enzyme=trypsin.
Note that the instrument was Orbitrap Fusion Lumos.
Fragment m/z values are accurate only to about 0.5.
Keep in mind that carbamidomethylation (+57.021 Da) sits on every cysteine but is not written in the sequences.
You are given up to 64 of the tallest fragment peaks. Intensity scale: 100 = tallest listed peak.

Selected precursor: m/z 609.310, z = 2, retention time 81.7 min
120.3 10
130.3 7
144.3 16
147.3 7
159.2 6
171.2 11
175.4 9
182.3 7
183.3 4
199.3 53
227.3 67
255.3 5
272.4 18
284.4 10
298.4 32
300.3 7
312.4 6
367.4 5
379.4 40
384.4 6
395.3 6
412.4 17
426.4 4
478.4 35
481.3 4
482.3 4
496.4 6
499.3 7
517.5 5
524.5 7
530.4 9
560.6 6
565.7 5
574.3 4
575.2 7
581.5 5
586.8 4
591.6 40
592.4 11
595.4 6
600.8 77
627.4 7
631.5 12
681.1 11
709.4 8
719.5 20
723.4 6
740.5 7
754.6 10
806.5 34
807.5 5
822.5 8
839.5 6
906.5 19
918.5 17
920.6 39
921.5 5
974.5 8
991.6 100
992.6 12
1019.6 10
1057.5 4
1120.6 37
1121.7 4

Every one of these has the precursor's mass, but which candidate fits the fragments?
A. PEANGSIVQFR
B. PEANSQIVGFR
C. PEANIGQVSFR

Pick B, PEANSQIVGFR. Ion matches (b and y): 10 for A, 18 for B and 10 for C.

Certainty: 90%
Peaks accounted for:
175.4  y1 +R
379.4  y3 +GF
478.4  y4 +V
591.6  y5 +I
719.5  y6 +Q
806.5  y7 +S
920.6  y8 +N
991.6  y9 +A
496.4  y9^2
1120.6  y10 +E
227.3  b2 +PE
298.4  b3 +A
412.4  b4 +N
499.3  b5 +S
627.4  b6 +Q
740.5  b7 +I
839.5  b8 +V
974.5  y9-17
395.3  b4-17
481.3  b5-18
482.3  b5-17
723.4  b7-17
822.5  b8-17
199.3  a2
384.4  a4
120.3  immonium F
592.4  y5 iso1
807.5  y7 iso1
921.5  y8 iso1
992.6  y9 iso1
1121.7  y10 iso1